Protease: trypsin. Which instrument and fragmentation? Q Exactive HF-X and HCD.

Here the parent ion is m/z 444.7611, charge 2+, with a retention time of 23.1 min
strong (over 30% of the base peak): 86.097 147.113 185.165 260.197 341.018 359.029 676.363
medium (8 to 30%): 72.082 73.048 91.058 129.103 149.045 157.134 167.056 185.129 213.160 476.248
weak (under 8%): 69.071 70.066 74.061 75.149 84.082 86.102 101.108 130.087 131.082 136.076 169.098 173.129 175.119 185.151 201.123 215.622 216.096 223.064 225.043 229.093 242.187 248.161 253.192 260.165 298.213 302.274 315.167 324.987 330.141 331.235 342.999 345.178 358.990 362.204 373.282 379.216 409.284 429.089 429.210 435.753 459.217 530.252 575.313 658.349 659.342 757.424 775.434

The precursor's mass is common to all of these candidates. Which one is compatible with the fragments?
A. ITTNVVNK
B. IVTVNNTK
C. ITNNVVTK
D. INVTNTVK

B = IVTVNNTK.

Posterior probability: 99%
Matched peaks: 86.097 immonium L/I, 185.165 a2, 676.363 y6, 147.113 y1, 129.103 y1-H2O, 213.160 b2, 476.248 y4, 72.082 immonium V, 173.129 int VT-CO, 575.313 y5, 130.087 y1-NH3, 84.082 immonium K-NH3, 362.204 y3, 201.123 int VT, 459.217 y4-NH3, 775.434 y7, 379.216 y7-H2O²⁺, 229.093 int NN, 659.342 y6-NH3, 248.161 y2, 435.753 precursor-H2O²⁺, 429.210 int TVNN, 315.167 int TVN, 345.178 y3-NH3, 330.141 int NNT, 658.349 y6-H2O, 74.061 immonium T, 101.108 immonium K, 216.096 int NT, 757.424 y7-H2O